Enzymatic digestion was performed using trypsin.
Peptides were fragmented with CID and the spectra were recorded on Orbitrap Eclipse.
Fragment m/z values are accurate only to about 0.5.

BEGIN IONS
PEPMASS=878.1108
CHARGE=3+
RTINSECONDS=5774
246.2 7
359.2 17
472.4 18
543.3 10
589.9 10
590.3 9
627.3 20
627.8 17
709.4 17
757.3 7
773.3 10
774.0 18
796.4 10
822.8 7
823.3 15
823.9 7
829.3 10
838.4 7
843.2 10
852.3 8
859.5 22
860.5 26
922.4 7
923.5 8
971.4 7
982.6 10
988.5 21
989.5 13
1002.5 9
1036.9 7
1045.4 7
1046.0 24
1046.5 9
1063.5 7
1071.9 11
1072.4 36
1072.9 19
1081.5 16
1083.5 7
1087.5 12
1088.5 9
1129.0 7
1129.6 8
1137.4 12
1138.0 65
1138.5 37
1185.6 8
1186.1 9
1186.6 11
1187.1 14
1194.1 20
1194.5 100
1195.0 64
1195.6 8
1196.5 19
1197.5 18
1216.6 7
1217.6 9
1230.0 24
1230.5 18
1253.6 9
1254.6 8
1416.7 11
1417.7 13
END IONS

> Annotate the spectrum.
246.2 [y(2) +AR] | 359.2 [y(3) +I] | 472.4 [y(4) +L] | 543.3 [y(5) +A] | 859.5 [y(8) +DNS] | 988.5 [y(9) +E] | 1087.5 [y(10) +V] | 1216.6 [y(11) +E] | 796.4 [b(4)] | 982.6 [b(6) +GE] | 1083.5 [b(7) +T] | 1196.5 [b(8) +L] | 1253.6 [b(9) +G] | 1416.7 [b(10) +Y] | 709.4 [b(10)++] | 773.3 [b(11)++ +E] | 823.3 [b(12)++ +V] | 1002.5 [b(15)++ +EDN] | 1046.0 [b(16)++ +S] | 1081.5 [b(17)++ +A] | 1138.0 [b(18)++ +L] | 1194.5 [b(19)++ +I] | 1230.0 [b(20)++ +A] | 971.4 [y(9)-NH3] | 1072.4 [b(17)-H2O++] | 989.5 [y(9) isotope] | 1088.5 [y(10) isotope] | 1197.5 [b(8) isotope] | 1254.6 [b(9) isotope]

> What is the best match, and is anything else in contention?
(tmtpro)-ASFWGETLGYEVEDNSALIAR (near certain)

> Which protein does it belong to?
Glyoxalase-like domain-containing protein (KY5_4735c, A0A291QE69), residues 19 to 39.